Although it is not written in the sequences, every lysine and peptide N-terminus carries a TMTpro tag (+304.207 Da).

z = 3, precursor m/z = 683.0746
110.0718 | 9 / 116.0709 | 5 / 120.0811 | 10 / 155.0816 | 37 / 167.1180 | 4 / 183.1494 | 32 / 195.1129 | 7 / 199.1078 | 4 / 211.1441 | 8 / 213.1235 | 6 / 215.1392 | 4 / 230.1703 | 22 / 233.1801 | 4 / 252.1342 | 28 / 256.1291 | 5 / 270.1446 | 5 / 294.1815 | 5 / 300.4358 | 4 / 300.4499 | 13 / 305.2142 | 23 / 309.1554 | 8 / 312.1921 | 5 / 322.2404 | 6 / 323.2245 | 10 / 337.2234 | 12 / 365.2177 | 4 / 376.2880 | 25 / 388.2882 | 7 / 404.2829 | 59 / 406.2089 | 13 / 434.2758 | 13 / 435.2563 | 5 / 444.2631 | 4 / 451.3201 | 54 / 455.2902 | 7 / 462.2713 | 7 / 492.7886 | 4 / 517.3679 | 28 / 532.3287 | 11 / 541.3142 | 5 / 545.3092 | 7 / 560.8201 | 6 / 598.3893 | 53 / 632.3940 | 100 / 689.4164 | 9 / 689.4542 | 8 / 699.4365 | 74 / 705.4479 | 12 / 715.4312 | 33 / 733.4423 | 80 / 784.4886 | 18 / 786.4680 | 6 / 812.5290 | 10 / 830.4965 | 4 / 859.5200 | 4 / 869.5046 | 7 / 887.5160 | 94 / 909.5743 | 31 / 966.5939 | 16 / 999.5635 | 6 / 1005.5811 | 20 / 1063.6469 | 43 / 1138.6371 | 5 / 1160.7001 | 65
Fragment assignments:
ion	m/z
y1	451.32
y2	598.39
y3	699.44
y5	909.57
y5^2	455.29
y6	966.59
y7	1063.65
y7^2	532.33
y8	1160.70
b1	404.28
b2	517.37
b3	632.39
b4	733.44
b5	830.50
b6	887.52
b9	1138.64
b4-H2O	715.43
b6-H2O	869.50
a1	376.29
a4	705.45
a6	859.52
internal-PG	155.08
internal-PP-CO	167.12
internal-PI-CO	183.15
internal-PP	195.11
internal-TP	199.11
internal-PI	211.14
internal-IT	215.14
internal-PGP	252.13
internal-TPG	256.13
internal-PIT-H2O	294.18
internal-GPPG	309.16
internal-PIT	312.19
internal-PGPI	365.22
internal-PGPPG	406.21
internal-PPGPI	462.27
imm. F	120.08
intact tag	305.21
Suggested sequence: VLDTPGPPGPITFK
Est. probability: 99%
Other possibilities: nothing close
Calculated monoisotopic mass: 2046.2011 Da; Backbone bonds with an ion: 12 of 13; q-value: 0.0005; From protein: Titin (TTN, Q8WZ42); Species: Homo sapiens; Measured neutral mass: 2046.202 Da

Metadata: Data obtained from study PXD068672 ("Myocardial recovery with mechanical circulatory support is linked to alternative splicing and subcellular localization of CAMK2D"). Organism: Homo sapiens. SP3 digestion with Lys-C/trypsin, serial TiO2 then Fe-NTA phosphopeptide enrichment, TMTpro labelling, high-pH reversed-phase fractionation into 12 fractions, nanoLC C18 on Q Exactive HF-X, MS2 by HCD. Digestion of the proteins employed trypsin. Spectrometer: Q Exactive HF-X. The software merged each recognised isotope cluster into one peak at charge 1.